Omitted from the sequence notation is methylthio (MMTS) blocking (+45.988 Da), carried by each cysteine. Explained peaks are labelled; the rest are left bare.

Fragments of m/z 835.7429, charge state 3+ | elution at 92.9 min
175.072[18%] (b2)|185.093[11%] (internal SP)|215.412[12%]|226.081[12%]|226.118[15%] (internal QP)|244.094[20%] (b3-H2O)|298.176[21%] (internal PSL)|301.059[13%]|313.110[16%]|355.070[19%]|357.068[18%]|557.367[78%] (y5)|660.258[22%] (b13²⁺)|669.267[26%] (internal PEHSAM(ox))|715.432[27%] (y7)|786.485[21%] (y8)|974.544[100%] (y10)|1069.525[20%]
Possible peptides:
1. SSSSSSQPEHSAM(ox)LVSTAASPSLIK: 0.90
Mods: oxidation on M13
Molecular formula: C103H173N29O41S
Mass error: +0.2 ppm
Intensity explained: 76%
Bond coverage: 6 of 24
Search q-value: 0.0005
Organism: Homo sapiens
Neutral mass: 2504.207 Da
Order not shown by the fragments: S3-M13, L14-V15, S16-T17, A19-S20, P21-K25

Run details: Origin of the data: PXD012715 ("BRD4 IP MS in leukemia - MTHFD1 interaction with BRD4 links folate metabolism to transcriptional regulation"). This sample is of Homo sapiens origin. The enzyme used for digestion was trypsin. For these measurements the instrument was Q Exactive and fragmentation was done by HCD.